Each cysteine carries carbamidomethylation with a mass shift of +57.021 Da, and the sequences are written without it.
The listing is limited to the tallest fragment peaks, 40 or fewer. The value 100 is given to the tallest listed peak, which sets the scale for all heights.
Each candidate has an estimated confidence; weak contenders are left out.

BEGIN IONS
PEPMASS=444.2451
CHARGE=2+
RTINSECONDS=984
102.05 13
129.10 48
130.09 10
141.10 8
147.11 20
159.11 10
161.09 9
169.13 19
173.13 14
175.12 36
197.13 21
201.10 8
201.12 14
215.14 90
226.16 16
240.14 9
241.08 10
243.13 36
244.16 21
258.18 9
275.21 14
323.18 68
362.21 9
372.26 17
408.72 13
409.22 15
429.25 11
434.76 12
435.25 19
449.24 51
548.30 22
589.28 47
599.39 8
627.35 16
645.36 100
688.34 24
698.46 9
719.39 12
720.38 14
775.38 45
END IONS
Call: LEPVSSQK (confidence 0.99)
Modifications: none
Calculated monoisotopic mass: 886.4760 Da
Share of listed intensity explained: 54%
Bond coverage: 5 of 7
Observed mass: 886.476 Da
Annotated peaks:
102.05: immonium E
129.10: y1-H2O
130.09: y1-NH3
147.11: y1
169.13: internal PV-CO
197.13: internal PV
215.14: a2
243.13: b2
323.18: y6++
362.21: y3
449.24: y4
548.30: y5
645.36: y6
Apparently also in the isolation window: LSVCANPK (2+), giving b2 201.12, y2 244.16, y4 429.25, y5 589.28, y6 688.34, y7 775.38

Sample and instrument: Sample conditions: run type: standard. Fragmentation technique: HCD. Material: synthetic peptides.